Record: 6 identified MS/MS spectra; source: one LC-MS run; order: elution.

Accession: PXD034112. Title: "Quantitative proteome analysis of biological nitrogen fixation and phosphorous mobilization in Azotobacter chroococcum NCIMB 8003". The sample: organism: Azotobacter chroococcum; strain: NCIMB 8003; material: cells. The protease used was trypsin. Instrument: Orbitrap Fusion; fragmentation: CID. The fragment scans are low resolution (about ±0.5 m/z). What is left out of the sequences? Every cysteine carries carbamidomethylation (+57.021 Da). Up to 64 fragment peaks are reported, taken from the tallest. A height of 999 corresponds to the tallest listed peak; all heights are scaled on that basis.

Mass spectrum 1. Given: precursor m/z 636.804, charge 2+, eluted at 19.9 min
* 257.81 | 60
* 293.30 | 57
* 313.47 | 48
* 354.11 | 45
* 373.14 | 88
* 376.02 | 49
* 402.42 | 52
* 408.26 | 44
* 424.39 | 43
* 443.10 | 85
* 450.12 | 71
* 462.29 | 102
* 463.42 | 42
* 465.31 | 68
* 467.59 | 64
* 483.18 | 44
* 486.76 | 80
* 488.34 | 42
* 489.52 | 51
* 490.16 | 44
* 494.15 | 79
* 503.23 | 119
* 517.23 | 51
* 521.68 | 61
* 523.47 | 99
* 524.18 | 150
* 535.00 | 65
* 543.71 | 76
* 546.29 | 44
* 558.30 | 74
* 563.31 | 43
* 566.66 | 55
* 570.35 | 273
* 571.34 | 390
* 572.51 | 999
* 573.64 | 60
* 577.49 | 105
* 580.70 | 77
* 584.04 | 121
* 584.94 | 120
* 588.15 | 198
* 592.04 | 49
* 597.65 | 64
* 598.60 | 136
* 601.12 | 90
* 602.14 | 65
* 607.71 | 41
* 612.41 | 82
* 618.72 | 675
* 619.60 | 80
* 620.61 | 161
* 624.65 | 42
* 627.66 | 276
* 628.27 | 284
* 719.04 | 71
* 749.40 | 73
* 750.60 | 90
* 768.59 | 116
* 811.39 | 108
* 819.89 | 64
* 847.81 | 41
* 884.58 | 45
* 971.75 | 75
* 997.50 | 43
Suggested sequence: LGDHTTADDATR - confident
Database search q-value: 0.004
Annotation:
| m/z | ion |
|---|---|
| 462.29 | y4 |
| 463.42 | y4 isotope |
| 524.18 | b5 |
| 571.34 | y11-H2O 2+ |
| 577.49 | y5 |
| 627.66 | precursor-H2O 2+ |
| 749.40 | y7 |
| 811.39 | b8 |
| 997.50 | b10 |

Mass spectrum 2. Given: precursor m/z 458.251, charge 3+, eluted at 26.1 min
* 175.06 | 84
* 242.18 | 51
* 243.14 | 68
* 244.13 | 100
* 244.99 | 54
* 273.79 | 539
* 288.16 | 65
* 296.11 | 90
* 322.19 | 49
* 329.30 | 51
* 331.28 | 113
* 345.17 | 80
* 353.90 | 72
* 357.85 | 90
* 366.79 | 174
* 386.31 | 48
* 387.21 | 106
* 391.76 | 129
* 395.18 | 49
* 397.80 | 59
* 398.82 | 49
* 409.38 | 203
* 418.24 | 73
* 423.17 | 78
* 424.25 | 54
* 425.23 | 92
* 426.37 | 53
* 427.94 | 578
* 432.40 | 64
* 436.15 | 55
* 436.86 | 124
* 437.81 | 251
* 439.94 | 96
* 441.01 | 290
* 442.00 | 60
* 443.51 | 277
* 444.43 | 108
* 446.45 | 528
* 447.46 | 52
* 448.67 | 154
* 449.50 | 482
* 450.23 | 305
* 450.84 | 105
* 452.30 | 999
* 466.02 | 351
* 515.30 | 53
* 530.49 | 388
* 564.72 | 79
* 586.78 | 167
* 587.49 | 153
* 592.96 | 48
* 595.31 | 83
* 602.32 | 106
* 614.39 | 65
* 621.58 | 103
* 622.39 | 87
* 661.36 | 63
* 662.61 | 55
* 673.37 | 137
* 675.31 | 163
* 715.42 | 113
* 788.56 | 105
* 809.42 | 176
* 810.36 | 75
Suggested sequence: EALELRDGDKAR - confident
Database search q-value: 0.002
Annotation:
| m/z | ion |
|---|---|
| 175.06 | y1 |
| 273.79 | y5 2+ |
| 296.11 | b3-H2O |
| 331.28 | y6 2+ |
| 391.76 | y10 3+ |
| 409.38 | y7 2+ |
| 425.23 | b4-H2O |
| 452.30 | precursor-H2O 3+ |
| 466.02 | y8 2+ |
| 530.49 | y9 2+ |
| 586.78 | y10 2+ |
| 661.36 | y6 |
| 809.42 | b7-H2O |
| 810.36 | b7-H2O isotope |

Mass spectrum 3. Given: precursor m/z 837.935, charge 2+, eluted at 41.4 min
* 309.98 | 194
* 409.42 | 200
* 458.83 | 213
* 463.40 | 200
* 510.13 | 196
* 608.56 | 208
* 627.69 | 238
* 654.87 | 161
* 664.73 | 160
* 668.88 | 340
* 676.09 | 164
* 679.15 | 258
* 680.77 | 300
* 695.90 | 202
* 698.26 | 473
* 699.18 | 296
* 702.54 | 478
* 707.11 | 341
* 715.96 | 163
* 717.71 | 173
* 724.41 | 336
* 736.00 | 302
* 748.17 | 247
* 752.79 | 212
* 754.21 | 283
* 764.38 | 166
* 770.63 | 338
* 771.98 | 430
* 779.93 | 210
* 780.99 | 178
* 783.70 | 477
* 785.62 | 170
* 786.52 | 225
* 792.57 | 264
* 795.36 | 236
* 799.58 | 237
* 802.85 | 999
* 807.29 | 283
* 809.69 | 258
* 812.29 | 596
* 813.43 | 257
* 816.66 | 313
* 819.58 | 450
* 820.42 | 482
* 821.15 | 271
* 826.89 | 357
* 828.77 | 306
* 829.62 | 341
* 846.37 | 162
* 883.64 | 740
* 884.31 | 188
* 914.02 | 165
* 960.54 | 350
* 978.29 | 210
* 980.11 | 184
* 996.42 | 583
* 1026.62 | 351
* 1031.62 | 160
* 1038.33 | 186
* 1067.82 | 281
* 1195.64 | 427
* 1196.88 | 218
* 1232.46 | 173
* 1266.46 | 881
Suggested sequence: AVTHAQAIANGMSFTR - confident
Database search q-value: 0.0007
Annotation:
| m/z | ion |
|---|---|
| 510.13 | y4 |
| 679.15 | b7 |
| 698.26 | y6 |
| 702.54 | y13 2+ |
| 752.79 | y14 2+ |
| 792.57 | b8 |
| 795.36 | y7-NH3 |
| 802.85 | y15 2+ |
| 812.29 | y7 |
| 813.43 | y7 isotope |
| 828.77 | precursor-H2O 2+ |
| 846.37 | b9-NH3 |
| 883.64 | y8 |
| 996.42 | y9 |
| 1195.64 | y11 |
| 1266.46 | y12 |

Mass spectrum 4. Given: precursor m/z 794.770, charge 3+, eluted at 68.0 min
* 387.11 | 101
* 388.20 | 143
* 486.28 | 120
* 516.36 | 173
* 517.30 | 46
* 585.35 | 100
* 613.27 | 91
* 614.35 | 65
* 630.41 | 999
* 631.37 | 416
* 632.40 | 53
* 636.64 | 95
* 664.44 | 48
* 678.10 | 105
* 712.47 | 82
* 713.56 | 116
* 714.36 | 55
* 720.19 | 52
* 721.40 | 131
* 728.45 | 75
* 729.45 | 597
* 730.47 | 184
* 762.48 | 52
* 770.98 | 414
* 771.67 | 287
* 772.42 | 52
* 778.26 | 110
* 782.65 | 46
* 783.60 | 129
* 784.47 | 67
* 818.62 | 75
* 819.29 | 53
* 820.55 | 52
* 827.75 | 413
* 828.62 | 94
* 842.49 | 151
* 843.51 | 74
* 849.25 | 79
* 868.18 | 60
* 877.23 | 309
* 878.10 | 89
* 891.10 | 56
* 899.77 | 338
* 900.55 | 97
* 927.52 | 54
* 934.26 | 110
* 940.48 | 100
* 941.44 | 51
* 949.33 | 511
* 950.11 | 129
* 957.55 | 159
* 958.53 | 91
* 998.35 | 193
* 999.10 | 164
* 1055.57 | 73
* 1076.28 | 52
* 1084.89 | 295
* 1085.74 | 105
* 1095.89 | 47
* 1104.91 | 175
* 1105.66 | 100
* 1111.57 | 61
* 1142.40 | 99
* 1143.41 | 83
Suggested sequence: VDGDVVTLQALKDADLVNQNVR - confident
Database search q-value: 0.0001
Annotation:
| m/z | ion |
|---|---|
| 387.11 | b4 |
| 388.20 | y3 |
| 486.28 | b5 |
| 516.36 | y4 |
| 517.30 | y4 isotope |
| 585.35 | b6 |
| 630.41 | y5 |
| 631.37 | y5 isotope |
| 636.64 | y11 2+ |
| 678.10 | b13 2+ |
| 713.56 | b14 2+ |
| 728.45 | y13 2+ |
| 729.45 | y6 |
| 730.47 | y6 isotope |
| 770.98 | b15 2+ |
| 783.60 | y14-H2O 2+ |
| 818.62 | b16-H2O 2+ |
| 827.75 | b16 2+ |
| 842.49 | y7 |
| 843.51 | y7 isotope |
| 849.25 | y15 2+ |
| 868.18 | b17-H2O 2+ |
| 877.23 | b17 2+ |
| 899.77 | y16 2+ |
| 927.52 | b9 |
| 934.26 | b18 2+ |
| 949.33 | y17 2+ |
| 957.55 | y8 |
| 958.53 | y8 isotope |
| 1084.89 | y20 2+ |
| 1104.91 | b21 2+ |
| 1111.57 | b11 |
| 1142.40 | y21 2+ |

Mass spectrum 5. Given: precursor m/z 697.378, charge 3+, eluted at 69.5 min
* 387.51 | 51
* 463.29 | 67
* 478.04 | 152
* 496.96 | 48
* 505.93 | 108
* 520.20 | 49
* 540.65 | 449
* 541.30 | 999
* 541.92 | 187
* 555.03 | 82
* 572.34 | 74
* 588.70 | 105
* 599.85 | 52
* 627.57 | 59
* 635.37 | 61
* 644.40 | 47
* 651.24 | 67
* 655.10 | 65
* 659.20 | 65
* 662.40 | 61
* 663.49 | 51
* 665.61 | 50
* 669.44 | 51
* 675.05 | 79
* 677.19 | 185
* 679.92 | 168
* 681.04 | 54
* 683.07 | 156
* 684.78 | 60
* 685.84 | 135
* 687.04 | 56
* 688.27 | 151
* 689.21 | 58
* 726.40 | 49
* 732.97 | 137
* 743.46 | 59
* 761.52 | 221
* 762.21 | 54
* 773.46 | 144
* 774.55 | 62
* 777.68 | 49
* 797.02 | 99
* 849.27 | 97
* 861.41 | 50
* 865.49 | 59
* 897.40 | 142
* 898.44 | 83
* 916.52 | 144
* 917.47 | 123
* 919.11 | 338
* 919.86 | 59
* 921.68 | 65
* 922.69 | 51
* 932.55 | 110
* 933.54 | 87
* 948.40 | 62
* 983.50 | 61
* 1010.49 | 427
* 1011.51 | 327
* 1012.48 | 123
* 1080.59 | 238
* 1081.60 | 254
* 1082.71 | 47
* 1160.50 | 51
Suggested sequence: EAPASGAAGGAGIPPIPPVDFAK - fairly confident
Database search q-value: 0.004
Annotation:
| m/z | ion |
|---|---|
| 505.93 | b13 2+ |
| 541.30 | y10 2+ |
| 773.46 | y7 |
| 774.55 | y7 isotope |
| 797.02 | b19-H2O 2+ |
| 861.41 | y19 2+ |
| 897.40 | b12 |
| 898.44 | b12 isotope |
| 983.50 | y9 |
| 1010.49 | b13 |
| 1011.51 | b13 isotope |
| 1080.59 | y10 |

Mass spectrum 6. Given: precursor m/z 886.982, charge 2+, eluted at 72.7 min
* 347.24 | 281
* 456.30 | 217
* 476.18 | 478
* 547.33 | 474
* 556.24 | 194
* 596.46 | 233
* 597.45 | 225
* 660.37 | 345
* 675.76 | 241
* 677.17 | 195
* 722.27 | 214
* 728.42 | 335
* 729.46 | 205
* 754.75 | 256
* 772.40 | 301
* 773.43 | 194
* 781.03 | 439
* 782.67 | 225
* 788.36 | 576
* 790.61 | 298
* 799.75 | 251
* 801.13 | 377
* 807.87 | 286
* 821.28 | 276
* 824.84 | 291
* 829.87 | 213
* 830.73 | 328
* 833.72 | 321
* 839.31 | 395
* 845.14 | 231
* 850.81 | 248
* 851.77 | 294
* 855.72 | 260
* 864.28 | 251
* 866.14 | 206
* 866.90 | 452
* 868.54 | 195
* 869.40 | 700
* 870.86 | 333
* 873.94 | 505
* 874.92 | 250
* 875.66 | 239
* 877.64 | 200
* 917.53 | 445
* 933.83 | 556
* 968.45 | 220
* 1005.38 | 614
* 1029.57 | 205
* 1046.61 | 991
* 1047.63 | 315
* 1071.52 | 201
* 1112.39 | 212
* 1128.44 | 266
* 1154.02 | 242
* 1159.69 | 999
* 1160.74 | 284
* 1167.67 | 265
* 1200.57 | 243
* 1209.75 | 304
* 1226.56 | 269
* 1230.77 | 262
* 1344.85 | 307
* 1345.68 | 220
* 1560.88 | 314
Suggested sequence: LVSENALEEQLAESLK - confident
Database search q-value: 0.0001
Annotation:
| m/z | ion |
|---|---|
| 347.24 | y3 |
| 476.18 | y4 |
| 547.33 | y5 |
| 596.46 | b6-H2O |
| 660.37 | y6 |
| 781.03 | y14 2+ |
| 788.36 | y7 |
| 830.73 | y15 2+ |
| 917.53 | y8 |
| 968.45 | b9-NH3 |
| 1029.57 | y9-NH3 |
| 1046.61 | y9 |
| 1047.63 | y9 isotope |
| 1159.69 | y10 |
| 1160.74 | y10 isotope |
| 1226.56 | b11 |
| 1230.77 | y11 |
| 1344.85 | y12 |
| 1345.68 | y12 isotope |
| 1560.88 | y14 |